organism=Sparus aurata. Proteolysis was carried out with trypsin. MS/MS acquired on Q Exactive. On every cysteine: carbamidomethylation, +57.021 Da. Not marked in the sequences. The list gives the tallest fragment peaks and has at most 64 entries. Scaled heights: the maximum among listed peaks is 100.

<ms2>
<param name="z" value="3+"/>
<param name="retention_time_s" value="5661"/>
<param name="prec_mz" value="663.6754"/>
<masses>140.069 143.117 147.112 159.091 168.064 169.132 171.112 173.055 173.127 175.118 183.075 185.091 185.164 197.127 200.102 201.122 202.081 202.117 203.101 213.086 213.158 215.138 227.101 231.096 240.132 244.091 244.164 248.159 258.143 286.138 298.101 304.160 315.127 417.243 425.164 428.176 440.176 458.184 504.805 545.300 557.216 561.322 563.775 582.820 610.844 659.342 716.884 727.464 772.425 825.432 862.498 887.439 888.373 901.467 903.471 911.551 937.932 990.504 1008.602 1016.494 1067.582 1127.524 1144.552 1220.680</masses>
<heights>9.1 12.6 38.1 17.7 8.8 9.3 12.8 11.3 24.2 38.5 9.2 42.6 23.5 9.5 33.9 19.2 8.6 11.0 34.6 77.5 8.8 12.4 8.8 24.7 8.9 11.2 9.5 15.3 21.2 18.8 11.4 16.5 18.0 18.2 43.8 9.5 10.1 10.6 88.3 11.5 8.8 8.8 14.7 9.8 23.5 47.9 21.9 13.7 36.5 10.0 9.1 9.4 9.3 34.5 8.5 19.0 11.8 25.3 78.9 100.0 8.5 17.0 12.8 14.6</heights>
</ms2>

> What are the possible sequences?
DGLGDVPDPDPPSPELLKK (confidence 99%)

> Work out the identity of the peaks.
147.112 [y1], 173.055 [b2], 258.143 [a3], 286.138 [b3], 425.164 [int. PDPD], 440.176 [b5-18], 458.184 [b5], 504.805 [y9(2+)], 610.844 [y11(2+)], 716.884 [y13(2+)], 727.464 [y6], 911.551 [y8], 1008.602 [y9], 1220.680 [y11]

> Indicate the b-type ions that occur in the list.
b2, b3 and b5.

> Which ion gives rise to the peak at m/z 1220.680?
What appears at m/z 1220.680 is y11, namely the last 11 residues (PDPPSPELLKK), charge 1+.